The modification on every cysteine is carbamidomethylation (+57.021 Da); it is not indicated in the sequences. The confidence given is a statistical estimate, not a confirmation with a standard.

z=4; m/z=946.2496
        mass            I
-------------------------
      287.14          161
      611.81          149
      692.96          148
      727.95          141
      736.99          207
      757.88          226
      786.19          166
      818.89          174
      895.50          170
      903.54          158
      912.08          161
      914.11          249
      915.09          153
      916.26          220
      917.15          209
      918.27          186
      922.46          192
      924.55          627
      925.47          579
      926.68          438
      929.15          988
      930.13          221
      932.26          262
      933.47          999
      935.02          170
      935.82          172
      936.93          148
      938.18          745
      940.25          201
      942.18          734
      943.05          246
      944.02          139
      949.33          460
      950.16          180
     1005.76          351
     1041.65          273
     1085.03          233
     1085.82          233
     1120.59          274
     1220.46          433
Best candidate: STDATITGGTNTPALAAASAIPAEEIDRLTDDIVVALK (0.60)
Measured neutral mass: 3780.969 Da
What each peak is: 949.33 is y17²⁺, 1005.76 is y18²⁺, 1085.03 is y20²⁺, 1120.59 is b12, 736.99 is b16²⁺

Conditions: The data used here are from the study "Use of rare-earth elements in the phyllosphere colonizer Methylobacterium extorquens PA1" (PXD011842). The sample under study is from Methylorubrum extorquens PA1. Enzyme: trypsin. Mass spectrometer: Orbitrap Fusion. Fragmentation method: HCD. Fragments were measured at unit resolution, so match them within 0.5 m/z.